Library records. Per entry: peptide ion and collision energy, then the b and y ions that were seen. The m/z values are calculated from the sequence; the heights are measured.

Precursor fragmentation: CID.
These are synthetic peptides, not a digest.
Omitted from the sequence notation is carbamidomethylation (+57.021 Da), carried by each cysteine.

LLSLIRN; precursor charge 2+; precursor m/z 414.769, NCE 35
133.0608 3 y1
227.1754 42 b2
289.1619 6 y2
301.6847 2 y5++
314.2074 8 b3
348.7420 5 b6++
358.2267 2 y6++
402.2459 18 y3
427.2915 5 b4
515.3300 7 y4
540.3755 3 b5
602.3621 100 y5
696.4767 10 b6
715.4461 3 y6

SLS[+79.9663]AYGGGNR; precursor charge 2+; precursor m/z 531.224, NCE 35
175.1190 3 y1
201.1234 23 b2
289.1619 2 y2
312.1484 3 y6++
346.1833 6 y3
347.6670 3 y7++
368.1217 7 b3
403.2048 21 y4
431.1662 15 y8++
439.1588 7 b4
460.2263 100 y5
487.7082 9 y9++
602.2222 18 b5
623.2896 51 y6
659.2437 3 b6
694.3267 14 y7
716.2651 2 b7
861.3251 56 y8
887.3295 3 b9

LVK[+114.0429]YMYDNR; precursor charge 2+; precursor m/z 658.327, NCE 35
213.1598 3 b2
289.1619 31 y2
349.6500 1 y5++
404.1888 11 y3
455.2976 56 b3
552.2505 100 y7++
567.2521 29 y4
601.7848 33 y8++
618.3610 15 b4
698.2927 30 y5
749.4014 13 b5
861.3560 83 y6
912.4648 9 b6
1027.4917 18 b7
1103.4939 19 y7
1141.5347 2 b8

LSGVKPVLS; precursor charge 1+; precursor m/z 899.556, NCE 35
357.2133 22 b4
415.2551 8 y4
485.3082 10 b5
543.3501 15 y5
582.3610 3 b6
642.4185 1 y6
681.4294 27 b7
699.4399 7 y7
786.4720 3 y8
794.5134 100 b8

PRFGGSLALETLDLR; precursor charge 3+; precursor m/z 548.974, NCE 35
175.1190 7 y1
201.1184 4 b3++
229.6292 3 b4++
254.1611 1 b2
288.2030 37 y2
309.1845 3 y5++
358.1979 3 b7++
373.7058 6 y6++
393.7165 30 b8++
401.2296 6 b3
403.2299 39 y3
430.2478 14 y7++
450.2585 49 b9++
458.2510 11 b4
465.7664 10 y8++
515.2725 100 b5
516.3140 43 y4
522.3084 12 y9++
565.3036 30 b11++
565.8244 22 y10++
594.3351 1 y11++
602.3045 3 b6
617.3617 56 y5
621.8457 47 b12++
622.8459 14 y12++
679.3591 17 b13++
696.3801 10 y13++
715.3886 17 b7
735.9012 7 b14++
746.4043 44 y6
774.4307 2 y14++
786.4257 37 b8
859.4883 10 y7
899.5098 11 b9
930.5255 2 y8
1028.5524 2 b10

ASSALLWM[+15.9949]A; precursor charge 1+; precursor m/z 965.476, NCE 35
423.1697 68 y3
430.2296 7 b5
536.2537 36 y4
543.3137 11 b6
649.3378 39 y5
720.3749 1 y6
729.3930 75 b7
876.4284 100 b8

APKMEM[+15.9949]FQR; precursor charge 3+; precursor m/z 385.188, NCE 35
169.0972 3 b2
175.1190 4 y1
279.1412 3 b5++
299.1443 4 y4++
303.1775 6 y2
352.6589 10 b6++
363.6656 53 y5++
426.1931 3 b7++
429.1859 1 y6++
450.2459 13 y3
490.2224 3 b8++
493.2333 43 y7++
541.7597 100 y8++
557.2752 3 b5

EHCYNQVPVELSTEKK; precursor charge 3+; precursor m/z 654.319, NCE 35
267.1088 3 b2
275.2078 9 y2
352.6265 6 b5++
404.2504 3 y3
416.6558 7 b6++
417.7320 3 y7++
427.1394 1 b3
466.1900 6 b7++
505.2980 7 y4
514.7164 5 b8++
515.7926 100 y9++
564.2505 2 b9++
565.3268 11 y10++
590.2028 8 b4
592.3301 14 y5
628.7719 9 b10++
629.3561 8 y11++
685.3139 3 b11++
686.3776 14 y12++
704.2457 3 b5
705.4141 14 y6
728.8299 3 b12++
767.9092 20 y13++
832.3043 14 b6
834.4567 19 y7
843.8751 6 b14++
847.9246 43 y14++
907.9225 7 b15++
931.3727 16 b7
933.5251 6 y8
1030.5779 90 y9
1129.6464 1 y10

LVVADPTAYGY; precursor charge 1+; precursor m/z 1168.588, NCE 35
383.2653 2 b4
498.2922 2 b5
671.3035 32 y6
696.3926 5 b7
767.4298 31 b8
786.3304 10 y7
857.3676 7 y8
930.4931 100 b9
956.4360 8 y9
987.5146 25 b10
1055.5044 1 y10

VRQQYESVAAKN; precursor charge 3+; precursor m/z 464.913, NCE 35
251.6528 5 y5++
256.1768 2 b2
261.1557 4 y2
295.1689 4 y6++
332.1928 16 y3
338.1823 6 b5++
359.6901 2 y7++
402.7036 1 b6++
403.2299 100 y4
441.2218 3 y8++
446.2196 15 b7++
495.7538 35 b8++
502.2984 8 y5
512.2939 6 b4
531.2723 18 b9++
566.7909 5 b10++
569.2804 2 y10++
589.3304 26 y6
630.8384 19 b11++
675.3573 3 b5
718.3730 5 y7
804.3999 5 b6
891.4319 3 b7
1132.5746 3 b10

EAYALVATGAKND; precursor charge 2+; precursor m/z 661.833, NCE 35
248.0877 21 y2
364.1503 6 b3
376.1827 21 y3
435.1874 10 b4
444.7429 3 y9++
447.2198 13 y4
480.2614 10 y10++
504.2412 35 y5
538.2928 22 b11++
548.2715 22 b5
561.7931 10 y11++
595.3142 44 b12++
597.3117 22 y12++
605.2889 100 y6
647.3399 54 b6
676.3260 40 y7
718.3770 62 b7
775.3945 25 y8
819.4247 19 b8
876.4462 13 b9
888.4785 11 y9
947.4833 60 b10
959.5156 8 y10
1075.5782 54 b11
1122.5790 5 y11